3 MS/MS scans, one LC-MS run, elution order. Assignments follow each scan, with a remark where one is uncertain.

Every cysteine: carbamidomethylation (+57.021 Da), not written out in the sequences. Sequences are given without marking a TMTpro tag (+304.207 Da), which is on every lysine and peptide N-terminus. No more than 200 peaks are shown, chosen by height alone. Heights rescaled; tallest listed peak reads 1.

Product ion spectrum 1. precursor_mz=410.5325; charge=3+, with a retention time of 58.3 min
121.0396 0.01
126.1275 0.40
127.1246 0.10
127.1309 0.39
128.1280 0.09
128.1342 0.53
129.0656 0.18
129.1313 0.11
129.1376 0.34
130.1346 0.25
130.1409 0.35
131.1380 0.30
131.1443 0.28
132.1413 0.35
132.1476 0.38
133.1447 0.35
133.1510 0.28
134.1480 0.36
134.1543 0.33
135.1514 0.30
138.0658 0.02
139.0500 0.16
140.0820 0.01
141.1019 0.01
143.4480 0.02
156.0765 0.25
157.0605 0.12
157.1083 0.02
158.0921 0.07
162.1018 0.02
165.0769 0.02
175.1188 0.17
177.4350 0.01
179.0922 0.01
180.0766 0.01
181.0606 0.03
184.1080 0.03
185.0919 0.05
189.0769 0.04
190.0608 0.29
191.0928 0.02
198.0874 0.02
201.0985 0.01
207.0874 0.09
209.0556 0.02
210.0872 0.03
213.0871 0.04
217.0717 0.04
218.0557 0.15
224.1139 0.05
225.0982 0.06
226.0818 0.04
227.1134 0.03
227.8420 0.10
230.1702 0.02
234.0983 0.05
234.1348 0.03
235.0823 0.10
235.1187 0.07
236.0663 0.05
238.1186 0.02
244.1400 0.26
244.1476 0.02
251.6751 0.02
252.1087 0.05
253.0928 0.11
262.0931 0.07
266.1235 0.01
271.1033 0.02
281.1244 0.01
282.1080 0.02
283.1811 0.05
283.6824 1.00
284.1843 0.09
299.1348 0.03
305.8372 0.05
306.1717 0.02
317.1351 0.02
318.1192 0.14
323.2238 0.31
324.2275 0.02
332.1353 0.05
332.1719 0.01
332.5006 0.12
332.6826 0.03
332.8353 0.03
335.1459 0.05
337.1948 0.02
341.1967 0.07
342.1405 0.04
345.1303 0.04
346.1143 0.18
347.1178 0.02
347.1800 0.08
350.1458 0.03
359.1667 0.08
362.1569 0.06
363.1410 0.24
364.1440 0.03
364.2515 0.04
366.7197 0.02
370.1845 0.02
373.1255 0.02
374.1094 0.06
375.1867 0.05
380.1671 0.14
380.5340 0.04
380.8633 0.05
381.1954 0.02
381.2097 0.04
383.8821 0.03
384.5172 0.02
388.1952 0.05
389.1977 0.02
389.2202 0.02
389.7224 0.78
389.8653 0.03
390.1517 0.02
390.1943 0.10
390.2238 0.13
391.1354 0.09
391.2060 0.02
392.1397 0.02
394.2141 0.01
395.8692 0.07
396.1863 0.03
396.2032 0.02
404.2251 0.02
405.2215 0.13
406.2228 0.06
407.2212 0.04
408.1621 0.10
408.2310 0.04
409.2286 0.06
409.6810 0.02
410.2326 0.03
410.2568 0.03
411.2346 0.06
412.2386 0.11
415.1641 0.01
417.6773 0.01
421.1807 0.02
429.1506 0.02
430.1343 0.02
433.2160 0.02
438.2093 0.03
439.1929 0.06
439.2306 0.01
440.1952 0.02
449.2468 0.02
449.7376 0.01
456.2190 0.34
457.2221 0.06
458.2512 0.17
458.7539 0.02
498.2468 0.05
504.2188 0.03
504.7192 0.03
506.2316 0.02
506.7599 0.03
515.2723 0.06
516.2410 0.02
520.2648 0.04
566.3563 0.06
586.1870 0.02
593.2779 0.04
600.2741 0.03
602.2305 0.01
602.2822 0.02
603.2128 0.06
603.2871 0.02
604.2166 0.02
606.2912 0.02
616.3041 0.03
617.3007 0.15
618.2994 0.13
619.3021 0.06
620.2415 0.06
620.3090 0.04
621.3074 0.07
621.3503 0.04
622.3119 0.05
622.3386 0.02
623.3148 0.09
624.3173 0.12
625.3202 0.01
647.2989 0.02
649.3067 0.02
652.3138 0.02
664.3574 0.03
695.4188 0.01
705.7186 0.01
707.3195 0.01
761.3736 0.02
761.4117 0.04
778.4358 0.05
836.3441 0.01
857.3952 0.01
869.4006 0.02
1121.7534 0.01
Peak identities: no ion series assigned
Suggested sequence: no confident match

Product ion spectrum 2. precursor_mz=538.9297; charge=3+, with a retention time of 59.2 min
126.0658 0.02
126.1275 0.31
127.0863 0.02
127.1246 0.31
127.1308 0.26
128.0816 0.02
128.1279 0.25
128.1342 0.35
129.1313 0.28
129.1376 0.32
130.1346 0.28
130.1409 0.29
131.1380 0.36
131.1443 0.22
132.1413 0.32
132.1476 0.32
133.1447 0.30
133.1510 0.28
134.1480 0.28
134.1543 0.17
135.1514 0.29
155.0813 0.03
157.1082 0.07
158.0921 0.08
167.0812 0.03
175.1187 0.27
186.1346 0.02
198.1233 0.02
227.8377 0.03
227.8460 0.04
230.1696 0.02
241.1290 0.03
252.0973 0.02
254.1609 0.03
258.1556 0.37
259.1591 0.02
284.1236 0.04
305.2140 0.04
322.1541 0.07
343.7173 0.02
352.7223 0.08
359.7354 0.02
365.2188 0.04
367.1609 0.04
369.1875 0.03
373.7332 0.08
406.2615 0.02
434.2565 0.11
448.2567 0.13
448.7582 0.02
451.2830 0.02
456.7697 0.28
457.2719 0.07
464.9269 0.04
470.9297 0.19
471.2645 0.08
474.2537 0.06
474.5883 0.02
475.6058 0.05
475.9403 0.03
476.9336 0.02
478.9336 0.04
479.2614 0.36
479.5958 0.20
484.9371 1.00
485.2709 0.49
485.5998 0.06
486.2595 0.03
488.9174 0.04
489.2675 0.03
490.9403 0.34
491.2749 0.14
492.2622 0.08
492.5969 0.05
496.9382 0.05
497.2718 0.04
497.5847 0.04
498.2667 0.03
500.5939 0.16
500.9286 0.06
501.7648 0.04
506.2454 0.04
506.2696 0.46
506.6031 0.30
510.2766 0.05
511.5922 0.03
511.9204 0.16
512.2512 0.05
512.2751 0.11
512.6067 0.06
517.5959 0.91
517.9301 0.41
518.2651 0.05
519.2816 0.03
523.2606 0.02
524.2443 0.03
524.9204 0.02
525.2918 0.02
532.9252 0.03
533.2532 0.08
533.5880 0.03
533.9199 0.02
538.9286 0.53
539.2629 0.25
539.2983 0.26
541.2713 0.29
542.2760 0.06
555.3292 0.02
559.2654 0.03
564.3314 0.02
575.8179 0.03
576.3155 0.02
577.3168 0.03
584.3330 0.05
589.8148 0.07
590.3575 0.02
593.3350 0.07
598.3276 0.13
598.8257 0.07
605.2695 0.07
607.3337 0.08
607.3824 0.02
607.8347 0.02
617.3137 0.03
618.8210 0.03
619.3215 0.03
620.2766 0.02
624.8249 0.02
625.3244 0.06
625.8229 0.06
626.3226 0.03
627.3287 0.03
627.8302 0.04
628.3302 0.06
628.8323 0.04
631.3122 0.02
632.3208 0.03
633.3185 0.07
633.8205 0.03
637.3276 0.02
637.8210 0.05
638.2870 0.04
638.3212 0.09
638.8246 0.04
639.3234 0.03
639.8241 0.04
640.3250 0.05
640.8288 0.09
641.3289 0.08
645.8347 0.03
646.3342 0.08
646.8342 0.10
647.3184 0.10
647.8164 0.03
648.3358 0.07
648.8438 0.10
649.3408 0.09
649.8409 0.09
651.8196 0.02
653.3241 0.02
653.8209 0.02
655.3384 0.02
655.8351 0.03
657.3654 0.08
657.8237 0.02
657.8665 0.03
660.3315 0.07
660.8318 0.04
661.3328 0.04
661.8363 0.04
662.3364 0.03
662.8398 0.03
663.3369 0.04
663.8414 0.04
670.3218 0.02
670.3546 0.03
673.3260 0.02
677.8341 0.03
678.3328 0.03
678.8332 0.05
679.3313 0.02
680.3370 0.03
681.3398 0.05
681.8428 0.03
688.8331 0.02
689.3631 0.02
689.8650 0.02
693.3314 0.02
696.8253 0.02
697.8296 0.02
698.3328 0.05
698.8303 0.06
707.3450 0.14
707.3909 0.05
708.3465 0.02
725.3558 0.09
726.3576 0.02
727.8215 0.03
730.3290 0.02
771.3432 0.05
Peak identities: 126.13 = reporter ion; 127.12 = reporter ion; 127.13 = reporter ion; 128.13 = reporter ion; 128.13 = reporter ion; 129.13 = reporter ion; 129.14 = reporter ion; 130.13 = reporter ion; 130.14 = reporter ion; 131.14 = reporter ion; 131.14 = reporter ion; 132.14 = reporter ion; 132.15 = reporter ion; 133.14 = reporter ion; 133.15 = reporter ion; 134.15 = reporter ion; 134.15 = reporter ion; 135.15 = reporter ion; 157.11 = y1-H2O; 158.09 = y1-NH3; 175.12 = y1; 258.16 = y2-CH4SO; 259.16 = y2-CH4SO isotope; 284.12 = int. PGE; 305.21 = intact tag; 322.15 = y2; 365.22 = b3-NH3++; 373.73 = b3++; 406.26 = a1; 434.26 = b1; 456.77 = b5-H3PO4++; 457.27 = b5-H3PO4++ isotope; 506.27 = precursor-H3PO4+++; 506.60 = precursor-H3PO4+++ isotope; 517.60 = precursor-CH4SO+++; 517.93 = precursor-CH4SO+++ isotope; 518.27 = precursor-CH4SO+++ 2nd isotope; 532.93 = precursor-H2O+++; 533.25 = precursor-NH3+++; 533.59 = precursor-NH3+++ isotope; 533.92 = precursor-NH3+++ 2nd isotope; 538.93 = precursor+++; 539.26 = precursor+++ isotope; 541.27 = y5-CH4SO; 542.28 = y5-CH4SO isotope; 590.36 = b2; 598.33 = b8-H3PO4++; 598.83 = b8-H3PO4++ isotope; 605.27 = y5; 647.32 = b8++; 647.82 = b8++ isotope; 771.34 = y7-H3PO4
Suggested sequence: ERRPS(+79.97)PGEM(+15.99)R - 0.35

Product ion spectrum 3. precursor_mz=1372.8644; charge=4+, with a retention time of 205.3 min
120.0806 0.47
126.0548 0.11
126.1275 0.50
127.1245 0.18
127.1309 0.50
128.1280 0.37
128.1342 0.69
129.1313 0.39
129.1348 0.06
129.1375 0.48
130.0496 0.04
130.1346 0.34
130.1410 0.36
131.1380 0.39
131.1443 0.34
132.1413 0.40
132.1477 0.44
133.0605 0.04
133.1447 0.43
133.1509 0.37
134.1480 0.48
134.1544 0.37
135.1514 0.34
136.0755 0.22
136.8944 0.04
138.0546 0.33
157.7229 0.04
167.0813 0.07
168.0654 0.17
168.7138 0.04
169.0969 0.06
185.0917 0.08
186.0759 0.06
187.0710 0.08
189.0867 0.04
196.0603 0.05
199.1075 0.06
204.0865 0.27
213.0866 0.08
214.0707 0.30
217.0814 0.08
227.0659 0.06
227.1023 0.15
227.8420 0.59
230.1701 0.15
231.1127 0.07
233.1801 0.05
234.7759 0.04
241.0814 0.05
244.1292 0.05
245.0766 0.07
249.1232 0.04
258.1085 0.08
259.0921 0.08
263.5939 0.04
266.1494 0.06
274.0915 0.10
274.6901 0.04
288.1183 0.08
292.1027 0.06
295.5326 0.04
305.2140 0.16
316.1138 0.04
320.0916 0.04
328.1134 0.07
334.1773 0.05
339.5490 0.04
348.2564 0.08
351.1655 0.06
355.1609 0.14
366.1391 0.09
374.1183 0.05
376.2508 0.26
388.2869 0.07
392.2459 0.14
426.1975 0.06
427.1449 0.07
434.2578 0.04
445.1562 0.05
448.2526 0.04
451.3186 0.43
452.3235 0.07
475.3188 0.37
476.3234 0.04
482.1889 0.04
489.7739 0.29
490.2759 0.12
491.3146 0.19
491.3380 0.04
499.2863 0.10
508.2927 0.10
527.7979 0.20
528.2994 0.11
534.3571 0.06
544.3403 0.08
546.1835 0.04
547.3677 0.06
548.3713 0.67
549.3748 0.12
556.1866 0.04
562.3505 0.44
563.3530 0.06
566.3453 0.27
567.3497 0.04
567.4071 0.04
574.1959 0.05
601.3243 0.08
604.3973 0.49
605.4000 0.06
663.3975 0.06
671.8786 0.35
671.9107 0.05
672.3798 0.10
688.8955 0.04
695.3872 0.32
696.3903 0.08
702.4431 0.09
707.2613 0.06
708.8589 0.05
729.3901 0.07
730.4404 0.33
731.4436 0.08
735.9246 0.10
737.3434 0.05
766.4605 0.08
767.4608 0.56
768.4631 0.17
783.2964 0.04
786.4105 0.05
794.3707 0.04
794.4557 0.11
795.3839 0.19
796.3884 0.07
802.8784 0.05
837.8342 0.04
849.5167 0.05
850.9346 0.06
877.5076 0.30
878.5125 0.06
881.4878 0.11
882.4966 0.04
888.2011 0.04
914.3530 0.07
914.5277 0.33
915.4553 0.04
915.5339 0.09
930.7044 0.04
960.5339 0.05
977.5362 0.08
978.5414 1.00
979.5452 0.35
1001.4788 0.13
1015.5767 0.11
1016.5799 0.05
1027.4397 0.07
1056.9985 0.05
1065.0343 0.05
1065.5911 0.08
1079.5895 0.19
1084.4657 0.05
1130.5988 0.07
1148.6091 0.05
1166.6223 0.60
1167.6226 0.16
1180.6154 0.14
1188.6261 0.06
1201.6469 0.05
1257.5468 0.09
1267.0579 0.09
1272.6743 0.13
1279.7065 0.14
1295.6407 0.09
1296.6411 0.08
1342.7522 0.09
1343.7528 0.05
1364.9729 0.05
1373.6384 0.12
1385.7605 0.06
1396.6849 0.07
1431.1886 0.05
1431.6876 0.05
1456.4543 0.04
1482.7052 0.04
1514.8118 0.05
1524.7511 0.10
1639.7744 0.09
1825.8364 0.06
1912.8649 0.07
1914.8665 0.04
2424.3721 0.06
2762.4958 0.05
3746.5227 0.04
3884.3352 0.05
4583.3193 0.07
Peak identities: no ion series assigned
Suggested sequence: none found

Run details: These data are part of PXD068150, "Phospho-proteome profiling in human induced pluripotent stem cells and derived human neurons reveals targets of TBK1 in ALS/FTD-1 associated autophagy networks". Source species: Homo sapiens. Conditions of this sample: method: TMTpro 18-plex, Orbitrap HCD MS2. The peptides come from proteins digested with trypsin. Note that fragmentation was by HCD.